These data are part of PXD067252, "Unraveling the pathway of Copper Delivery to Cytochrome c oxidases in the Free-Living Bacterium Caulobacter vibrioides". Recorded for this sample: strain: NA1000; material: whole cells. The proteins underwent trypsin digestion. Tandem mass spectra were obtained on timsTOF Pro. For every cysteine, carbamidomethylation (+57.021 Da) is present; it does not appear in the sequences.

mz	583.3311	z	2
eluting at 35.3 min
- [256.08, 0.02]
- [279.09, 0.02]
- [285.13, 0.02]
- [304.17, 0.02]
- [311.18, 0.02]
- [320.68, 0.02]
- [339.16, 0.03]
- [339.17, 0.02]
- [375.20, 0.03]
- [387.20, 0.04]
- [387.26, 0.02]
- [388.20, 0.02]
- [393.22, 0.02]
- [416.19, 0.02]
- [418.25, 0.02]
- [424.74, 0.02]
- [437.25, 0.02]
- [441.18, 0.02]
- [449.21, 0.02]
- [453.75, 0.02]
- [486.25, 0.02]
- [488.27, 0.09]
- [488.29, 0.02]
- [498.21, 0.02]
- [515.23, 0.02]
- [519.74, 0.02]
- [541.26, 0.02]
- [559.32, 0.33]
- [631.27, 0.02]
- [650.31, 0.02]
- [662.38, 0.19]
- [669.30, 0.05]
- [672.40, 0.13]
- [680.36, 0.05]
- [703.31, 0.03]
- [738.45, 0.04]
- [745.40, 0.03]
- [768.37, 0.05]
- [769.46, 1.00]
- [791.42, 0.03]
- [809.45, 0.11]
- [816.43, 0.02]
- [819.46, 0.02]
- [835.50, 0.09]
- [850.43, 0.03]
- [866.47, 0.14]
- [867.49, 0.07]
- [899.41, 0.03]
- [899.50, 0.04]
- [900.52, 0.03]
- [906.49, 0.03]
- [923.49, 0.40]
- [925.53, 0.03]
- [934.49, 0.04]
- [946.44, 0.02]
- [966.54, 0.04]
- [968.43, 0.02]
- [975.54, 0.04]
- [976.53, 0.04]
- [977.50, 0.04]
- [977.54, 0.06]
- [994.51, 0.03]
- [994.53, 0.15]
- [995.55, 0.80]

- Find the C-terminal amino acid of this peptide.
  The residue is arginine (R).

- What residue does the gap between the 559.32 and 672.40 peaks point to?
  The separation is 113.08, consistent with leucine or isoleucine (L/I) at residue mass 113.08.

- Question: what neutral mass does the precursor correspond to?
  It is 1164.648 Da, since (m/z − 1.00728) × 2 gives that value.

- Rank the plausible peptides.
  AVPEPIALAER
ID confidence: confident, 99%
Could also be: none

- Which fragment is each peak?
  375.20 is y3; 559.32 is y5; 672.40 is y6; 769.46 is y7; 977.54 is y9-H2O; 995.55 is y9
Probably mixed in: GLAGGFTSSIVR [z=2] - 662.38 is y6; 809.45 is y7; 866.47 is y8; 923.49 is y9; 994.53 is y10